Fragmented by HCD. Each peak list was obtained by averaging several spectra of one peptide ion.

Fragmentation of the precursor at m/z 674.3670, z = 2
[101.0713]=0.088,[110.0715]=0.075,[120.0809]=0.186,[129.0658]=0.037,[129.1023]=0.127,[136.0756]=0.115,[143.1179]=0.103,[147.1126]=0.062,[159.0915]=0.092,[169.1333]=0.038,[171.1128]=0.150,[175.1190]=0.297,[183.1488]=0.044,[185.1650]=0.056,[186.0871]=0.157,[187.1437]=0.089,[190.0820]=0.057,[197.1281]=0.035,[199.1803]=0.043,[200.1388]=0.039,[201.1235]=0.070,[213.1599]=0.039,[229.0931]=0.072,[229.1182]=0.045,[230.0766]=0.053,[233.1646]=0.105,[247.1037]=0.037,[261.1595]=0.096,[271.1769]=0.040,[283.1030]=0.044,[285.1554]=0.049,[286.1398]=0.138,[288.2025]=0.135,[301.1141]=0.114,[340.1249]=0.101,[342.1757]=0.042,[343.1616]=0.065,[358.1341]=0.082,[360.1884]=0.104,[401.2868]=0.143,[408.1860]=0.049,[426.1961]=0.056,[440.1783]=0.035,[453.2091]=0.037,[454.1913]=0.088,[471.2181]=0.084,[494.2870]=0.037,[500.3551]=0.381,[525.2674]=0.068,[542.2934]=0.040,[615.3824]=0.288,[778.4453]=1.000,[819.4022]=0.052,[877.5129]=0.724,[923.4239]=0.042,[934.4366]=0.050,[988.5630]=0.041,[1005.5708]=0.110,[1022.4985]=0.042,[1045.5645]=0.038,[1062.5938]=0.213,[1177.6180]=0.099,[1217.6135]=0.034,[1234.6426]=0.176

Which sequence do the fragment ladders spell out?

With a charge of 2+, the precursor at m/z 674.3670 amounts to 1346.719 Da as a neutral molecule.

y series, C-terminal residue first, counted from water plus a proton (19.018):
y1 175.1190: +156.1012 = R
y2 288.2025: +113.0835 = L/I
y3 401.2868: +113.0843 = L/I
y4 500.3551: +99.0683 = V
y5 615.3824: +115.0273 = D
y6 778.4453: +163.0629 = Y
y7 877.5129: +99.0676 = V
y8 1005.5708: +128.0579 = Q
y9 1062.5938: +57.0230 = G
y10 1177.6180: +115.0242 = D
y11 1234.6426: +57.0246 = G
Mass difference, last y ion to MH+: 113.08 = L/I

b ladder, starting at 1.007 for a proton, read from the N-terminus:
b2 171.1128: +170.1055 = perhaps A + V, or G + L/I (order unknown)
b3 286.1398: +115.0270 = D
b4 343.1616: +57.0218 = G
b5 471.2181: +128.0565 = Q

Peptide match LGDGQVYDVILR; calc. mass 1346.719 Da. Note that the steps do not separate L from I.

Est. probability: 99%
Ions assigned:
- immonium Q, 101.07
- immonium Y, 136.08
- a2, 143.12
- b2, 171.11
- y1, 175.12
- internal VI-28, 185.17
- internal GQ, 186.09
- internal VI, 213.16
- internal GDG, 230.08
- y2-17, 271.18
- internal GQV, 285.16
- b3, 286.14
- y2, 288.20
- internal DGQ, 301.11
- b4, 343.16
- internal GDGQ, 358.13
- y3, 401.29
- b5-18, 453.21
- b5-17, 454.19
- b5, 471.22
- y8-18^2, 494.29
- y4, 500.36
- y5, 615.38
- y6, 778.45
- y7, 877.51
- y8, 1005.57
- y9-17, 1045.56
- y9, 1062.59
- y10, 1177.62
- y11-17, 1217.61
- y11, 1234.64